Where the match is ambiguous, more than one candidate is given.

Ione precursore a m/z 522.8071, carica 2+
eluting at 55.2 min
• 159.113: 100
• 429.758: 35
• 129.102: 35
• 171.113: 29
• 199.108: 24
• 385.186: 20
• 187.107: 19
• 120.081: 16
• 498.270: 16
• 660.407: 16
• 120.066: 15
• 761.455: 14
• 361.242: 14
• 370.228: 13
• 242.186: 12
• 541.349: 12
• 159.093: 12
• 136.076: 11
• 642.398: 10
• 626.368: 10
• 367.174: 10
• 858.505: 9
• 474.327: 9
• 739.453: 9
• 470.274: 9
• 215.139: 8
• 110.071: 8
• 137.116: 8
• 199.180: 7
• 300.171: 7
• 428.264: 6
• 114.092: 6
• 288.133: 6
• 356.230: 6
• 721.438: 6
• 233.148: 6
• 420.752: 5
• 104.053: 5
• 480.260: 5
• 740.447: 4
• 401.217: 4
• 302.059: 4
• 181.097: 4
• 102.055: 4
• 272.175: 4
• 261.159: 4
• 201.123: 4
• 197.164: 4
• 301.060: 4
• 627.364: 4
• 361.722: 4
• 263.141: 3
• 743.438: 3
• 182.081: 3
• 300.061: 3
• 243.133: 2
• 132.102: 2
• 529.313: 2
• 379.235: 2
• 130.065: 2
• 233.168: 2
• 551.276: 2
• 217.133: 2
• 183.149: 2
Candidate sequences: {"SVPTWLKLT": "99%"}
Mods: none
Formula: C50H81N11O13
Calculated mass: 1043.6015 Da
Mass error: -1.8 ppm
Matched intensity: 71%
Backbone bonds with an ion: 7 of 8
From protein: Small ribosomal subunit protein uS15 (RPS13, P62277)
Residues: 21-29
Protein's organism: Homo sapiens
Measured neutral mass: 1043.600 Da
Peak assignments: y1 120.066 | y2 233.148 | y3 361.242 | y4 474.327 | y5 660.407 | y6 761.455 | y7 858.505 | y7²⁺ 429.758 | b2 187.107 | y1-H2O 102.055 | y2-H2O 215.139 | y5-H2O 642.398 | y6-H2O 743.438 | y7-H2O²⁺ 420.752 | a2 159.113 | internal-PT-CO 171.113 | internal-PT-H2O 181.097 | internal-PT 199.108 | internal-LK 242.186 | internal-WL-CO 272.175 | internal-TW 288.133 | internal-WL 300.171 | internal-PTW-H2O 367.174 | internal-PTW 385.186 | internal-TWL 401.217 | internal-WLK 428.264 | internal-PTWL 498.270 | internal-TWLK 529.313 | internal-WLKL 541.349 | internal-PTWLK 626.368 | internal-PTWLKL 739.453 | Imm-W 159.093

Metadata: Origin (species): Homo sapiens. Sample conditions: material: cell lysate; method: SILAC, Q Exactive; silac pair: MCF-10A vs MCF-7. Fragmentation used: HCD.